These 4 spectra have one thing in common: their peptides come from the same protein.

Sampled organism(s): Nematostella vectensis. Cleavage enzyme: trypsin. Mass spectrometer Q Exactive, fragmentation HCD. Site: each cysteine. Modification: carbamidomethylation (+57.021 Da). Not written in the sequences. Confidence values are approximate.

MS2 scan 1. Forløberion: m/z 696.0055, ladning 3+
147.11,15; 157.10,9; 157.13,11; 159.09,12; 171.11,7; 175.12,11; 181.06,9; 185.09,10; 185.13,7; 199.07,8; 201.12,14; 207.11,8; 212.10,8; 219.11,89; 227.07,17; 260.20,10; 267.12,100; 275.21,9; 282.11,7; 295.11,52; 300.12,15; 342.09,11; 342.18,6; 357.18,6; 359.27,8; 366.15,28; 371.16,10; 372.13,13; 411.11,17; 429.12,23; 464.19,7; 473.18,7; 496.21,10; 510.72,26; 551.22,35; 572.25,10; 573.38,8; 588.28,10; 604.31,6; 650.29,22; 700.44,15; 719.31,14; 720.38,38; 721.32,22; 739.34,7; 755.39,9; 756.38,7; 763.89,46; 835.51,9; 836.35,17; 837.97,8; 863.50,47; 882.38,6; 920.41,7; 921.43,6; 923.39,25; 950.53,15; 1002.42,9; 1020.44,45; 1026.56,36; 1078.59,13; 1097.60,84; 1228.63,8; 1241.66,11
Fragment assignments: 147.11 (y1), 227.07 (b2-H2O), 275.21 (y2), 342.09 (b3-H2O), 429.12 (b4-H2O), 573.38 (y5), 720.38 (y12++), 755.39 (y13-NH3++), 763.89 (y13++), 835.51 (y7), 950.53 (y8), 1078.59 (y9), 1241.66 (y10)
Match: EDDSISPTYQDYVNALKK 99%

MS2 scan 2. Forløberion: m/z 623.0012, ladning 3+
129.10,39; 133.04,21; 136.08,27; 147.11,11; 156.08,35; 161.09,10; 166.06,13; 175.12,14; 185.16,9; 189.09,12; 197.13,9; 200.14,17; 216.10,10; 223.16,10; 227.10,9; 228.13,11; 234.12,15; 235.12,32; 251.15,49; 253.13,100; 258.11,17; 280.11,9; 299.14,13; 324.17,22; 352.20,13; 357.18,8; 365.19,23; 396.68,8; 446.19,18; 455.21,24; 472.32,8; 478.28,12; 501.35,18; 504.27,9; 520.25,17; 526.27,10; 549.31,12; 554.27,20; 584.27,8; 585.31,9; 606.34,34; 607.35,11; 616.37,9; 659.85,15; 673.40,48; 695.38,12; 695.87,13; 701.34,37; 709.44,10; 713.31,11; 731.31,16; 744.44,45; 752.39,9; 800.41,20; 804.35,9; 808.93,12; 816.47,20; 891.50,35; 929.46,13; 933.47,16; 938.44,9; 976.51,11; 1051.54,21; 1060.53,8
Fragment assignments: 129.10 (y1-H2O), 133.04 (imm. C(cam)), 147.11 (y1), 223.16 (a2), 251.15 (b2), 352.20 (b7++), 365.19 (b3), 478.28 (b4), 501.35 (y4), 526.27 (y9++), 549.31 (b5), 585.31 (y16+++), 606.34 (b6), 616.37 (y5), 659.85 (y12++), 673.40 (y6), 695.38 (y13++), 744.44 (y7), 800.41 (y15-NH3++), 808.93 (y15++), 816.47 (b8), 891.50 (y8), 976.51 (b9), 1051.54 (y9)
Match: LHNIAGPLCFAGDVVRK 90%

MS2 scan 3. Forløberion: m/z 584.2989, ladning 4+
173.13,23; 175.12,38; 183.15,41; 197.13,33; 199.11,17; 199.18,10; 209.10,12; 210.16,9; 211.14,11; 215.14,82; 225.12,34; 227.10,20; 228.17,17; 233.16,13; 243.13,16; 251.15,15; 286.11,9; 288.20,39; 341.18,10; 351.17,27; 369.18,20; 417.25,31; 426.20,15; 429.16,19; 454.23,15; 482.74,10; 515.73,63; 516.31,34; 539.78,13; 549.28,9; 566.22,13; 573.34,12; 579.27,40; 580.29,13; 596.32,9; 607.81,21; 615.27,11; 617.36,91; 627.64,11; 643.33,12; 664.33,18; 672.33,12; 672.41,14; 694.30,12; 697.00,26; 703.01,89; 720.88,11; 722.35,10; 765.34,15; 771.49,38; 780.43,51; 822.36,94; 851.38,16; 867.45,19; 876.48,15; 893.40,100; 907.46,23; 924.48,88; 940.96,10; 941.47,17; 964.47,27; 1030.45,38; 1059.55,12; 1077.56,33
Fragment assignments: 175.12 (y1), 210.16 (b2-H2O), 211.14 (b2-NH3), 228.17 (b2), 288.20 (y2), 429.16 (PESD internal), 515.73 (y9++), 539.78 (b10++), 566.22 (PESDH internal), 579.27 (y4), 596.32 (b11++), 627.64 (y17+++), 694.30 (y5), 703.01 (y19+++), 720.88 (y13++), 765.34 (y6), 822.36 (y7), 893.40 (y8), 940.96 (y17++), 1030.45 (y9)
Match: KVPESDHTIALIHAGADMCLR 99%

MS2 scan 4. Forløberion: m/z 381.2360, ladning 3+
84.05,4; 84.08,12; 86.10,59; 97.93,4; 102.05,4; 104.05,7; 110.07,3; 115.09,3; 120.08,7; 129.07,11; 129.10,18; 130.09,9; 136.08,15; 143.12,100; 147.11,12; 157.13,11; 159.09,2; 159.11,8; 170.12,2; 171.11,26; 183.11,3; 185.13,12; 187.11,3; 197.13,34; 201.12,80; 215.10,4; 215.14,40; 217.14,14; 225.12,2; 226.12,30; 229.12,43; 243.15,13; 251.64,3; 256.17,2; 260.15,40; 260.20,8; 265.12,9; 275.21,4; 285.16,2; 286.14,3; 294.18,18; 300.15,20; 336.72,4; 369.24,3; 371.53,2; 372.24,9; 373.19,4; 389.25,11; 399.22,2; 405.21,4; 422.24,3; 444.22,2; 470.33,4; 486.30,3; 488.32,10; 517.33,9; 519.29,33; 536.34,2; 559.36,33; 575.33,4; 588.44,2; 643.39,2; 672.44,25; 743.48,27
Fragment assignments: 84.08 (imm. K-NH3), 86.10 (imm. L/I), 129.10 (y1-H2O), 130.09 (y1-NH3), 143.12 (a2), 147.11 (y1), 171.11 (b2), 256.17 (ALA internal), 275.21 (y2), 285.16 (AVN internal), 286.14 (b3), 300.15 (DLA internal), 336.72 (y6++), 372.24 (y7++), 389.25 (y3), 399.22 (b4), 486.30 (y9++), 488.32 (y4), 559.36 (y5), 672.44 (y6), 743.48 (y7)
Match: AVDLALAVNKK 99%

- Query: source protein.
  Orn/DAP/Arg decarboxylase 2 N-terminal domain-containing protein (NEMVEDRAFT_v1g237274, A7SHW6).

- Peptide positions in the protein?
  AVDLALAVNKK (223-233), EDDSISPTYQDYVNALKK (253-270), KVPESDHTIALIHAGADMCLR (309-329), LHNIAGPLCFAGDVVRK (359-375).

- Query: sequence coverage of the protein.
  Together they cover 67 out of 446 residues (15%).